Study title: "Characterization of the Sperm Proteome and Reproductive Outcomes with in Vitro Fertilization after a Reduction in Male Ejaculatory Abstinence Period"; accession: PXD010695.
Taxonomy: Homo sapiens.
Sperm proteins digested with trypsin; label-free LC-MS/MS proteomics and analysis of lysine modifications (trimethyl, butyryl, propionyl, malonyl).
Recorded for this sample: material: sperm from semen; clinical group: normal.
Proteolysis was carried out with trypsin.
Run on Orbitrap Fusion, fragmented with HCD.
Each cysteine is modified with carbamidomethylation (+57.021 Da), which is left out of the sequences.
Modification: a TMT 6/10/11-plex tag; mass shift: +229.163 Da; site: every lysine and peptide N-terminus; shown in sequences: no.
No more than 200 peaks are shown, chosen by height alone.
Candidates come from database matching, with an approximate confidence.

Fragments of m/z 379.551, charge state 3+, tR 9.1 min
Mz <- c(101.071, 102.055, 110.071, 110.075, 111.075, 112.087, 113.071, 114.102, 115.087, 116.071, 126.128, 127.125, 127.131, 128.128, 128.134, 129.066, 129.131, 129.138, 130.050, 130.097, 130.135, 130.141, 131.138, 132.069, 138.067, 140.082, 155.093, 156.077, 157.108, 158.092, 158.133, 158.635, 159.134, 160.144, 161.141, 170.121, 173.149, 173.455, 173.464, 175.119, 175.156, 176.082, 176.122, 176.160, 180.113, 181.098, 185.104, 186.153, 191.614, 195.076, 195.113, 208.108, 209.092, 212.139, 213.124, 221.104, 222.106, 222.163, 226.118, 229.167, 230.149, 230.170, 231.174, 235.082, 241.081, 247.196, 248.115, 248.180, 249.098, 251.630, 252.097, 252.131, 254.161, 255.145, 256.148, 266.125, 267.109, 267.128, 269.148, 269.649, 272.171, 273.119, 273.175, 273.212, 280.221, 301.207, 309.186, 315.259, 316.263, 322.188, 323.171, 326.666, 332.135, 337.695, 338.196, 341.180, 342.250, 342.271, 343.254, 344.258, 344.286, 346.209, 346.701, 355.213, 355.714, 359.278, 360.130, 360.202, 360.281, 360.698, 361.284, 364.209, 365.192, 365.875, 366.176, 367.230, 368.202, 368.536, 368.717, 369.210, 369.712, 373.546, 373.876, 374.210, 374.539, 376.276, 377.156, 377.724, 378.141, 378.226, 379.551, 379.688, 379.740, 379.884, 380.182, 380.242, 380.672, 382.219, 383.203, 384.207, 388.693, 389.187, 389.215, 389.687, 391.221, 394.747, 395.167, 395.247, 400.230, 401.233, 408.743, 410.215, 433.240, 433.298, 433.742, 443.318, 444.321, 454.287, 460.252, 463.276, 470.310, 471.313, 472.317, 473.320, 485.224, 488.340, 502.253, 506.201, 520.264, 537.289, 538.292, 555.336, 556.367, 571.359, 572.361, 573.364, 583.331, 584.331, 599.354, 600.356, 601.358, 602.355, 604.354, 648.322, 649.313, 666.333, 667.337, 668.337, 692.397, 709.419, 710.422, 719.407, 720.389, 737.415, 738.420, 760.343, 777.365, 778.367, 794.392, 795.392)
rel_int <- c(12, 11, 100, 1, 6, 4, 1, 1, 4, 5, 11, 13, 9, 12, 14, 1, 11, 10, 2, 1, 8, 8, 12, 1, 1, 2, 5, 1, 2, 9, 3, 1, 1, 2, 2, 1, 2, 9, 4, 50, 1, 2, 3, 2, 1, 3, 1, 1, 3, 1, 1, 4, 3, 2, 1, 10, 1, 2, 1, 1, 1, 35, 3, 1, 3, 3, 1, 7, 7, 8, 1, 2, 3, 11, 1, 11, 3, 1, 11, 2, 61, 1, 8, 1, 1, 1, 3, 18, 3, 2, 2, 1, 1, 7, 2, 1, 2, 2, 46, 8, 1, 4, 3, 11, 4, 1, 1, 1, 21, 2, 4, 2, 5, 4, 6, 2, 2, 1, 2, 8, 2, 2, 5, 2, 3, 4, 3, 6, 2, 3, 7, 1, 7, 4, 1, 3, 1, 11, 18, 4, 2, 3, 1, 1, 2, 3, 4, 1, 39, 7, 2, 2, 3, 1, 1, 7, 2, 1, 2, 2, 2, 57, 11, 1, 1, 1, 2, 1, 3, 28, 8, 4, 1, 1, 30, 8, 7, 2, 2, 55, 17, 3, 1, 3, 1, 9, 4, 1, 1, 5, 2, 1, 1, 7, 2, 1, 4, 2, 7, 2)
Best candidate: IQEHQPR 99%
Chemical formula: C46[13C]4H82N15[15N]O14
Calculated mass: 1135.6301 Da
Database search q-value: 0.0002
Protein: Serine incorporator 3 (SERINC3, Q13530)
Residues: 260-266
Protein's organism: Homo sapiens
Neutral mass: 1135.631 Da
Fragment assignments:
  175.119 y(1)
  272.171 y(2)
  400.230 y(3)
  537.289 y(4)
  269.148 y(4)^2
  666.333 y(5)
  794.392 y(6)
  343.254 b(1)
  471.313 b(2)
  600.356 b(3)
  737.415 b(4)
  369.210 b(4)^2
  433.240 b(5)^2
  157.108 y(1)-H2O
  158.092 y(1)-NH3
  254.161 y(2)-H2O
  255.145 y(2)-NH3
  382.219 y(3)-H2O
  383.203 y(3)-NH3
  520.264 y(4)-NH3
  648.322 y(5)-H2O
  777.365 y(6)-NH3
  388.693 y(6)-H2O^2
  389.187 y(6)-NH3^2
  454.287 b(2)-NH3
  583.331 b(3)-NH3
  719.407 b(4)-H2O
  720.389 b(4)-NH3
  360.202 b(4)-H2O^2
  360.698 b(4)-NH3^2
  315.259 a(1)
  443.318 a(2)
  572.361 a(3)
  709.419 a(4)
  373.546 p-H2O^3
  373.876 p-NH3^3
  379.551 p^3
  226.118 int(QP)
  249.098 int(EH-H2O)
  266.125 int(HQ)
  267.109 int(EH)
  377.156 int(QEH-H2O)
  395.167 int(QEH)
  101.071 Q immonium
  102.055 E immonium
  110.071 H immonium
  112.087 R-NH3 immonium
  230.170 whole tag
  126.128 reporter ion
  127.125 reporter ion
  127.131 reporter ion
  128.128 reporter ion
  128.134 reporter ion
  129.131 reporter ion
  129.138 reporter ion
  130.135 reporter ion
  130.141 reporter ion
  131.138 reporter ion
  111.075 H immonium 13C
  176.122 y(1) 13C
  231.174 whole tag 13C
  256.148 y(2)-NH3 13C
  267.128 int(HQ) 13C
  269.649 y(4)^2 13C
  273.175 y(2) 13C
  316.263 a(1) 13C
  344.258 b(1) 13C
  369.712 b(4)^2 13C
  374.210 p-NH3^3 13C
  379.884 p^3 13C
  384.207 y(3)-NH3 13C
  389.687 y(6)-NH3^2 13C
  401.233 y(3) 13C
  433.742 b(5)^2 13C
  444.321 a(2) 13C
  472.317 b(2) 13C
  473.320 b(2) 13C2
  538.292 y(4) 13C
  573.364 a(3) 13C
  584.331 b(3)-NH3 13C
  601.358 b(3) 13C
  667.337 y(5) 13C
  668.337 y(5) 13C2
  710.422 a(4) 13C
  738.420 b(4) 13C
  778.367 y(6)-NH3 13C
  795.392 y(6) 13C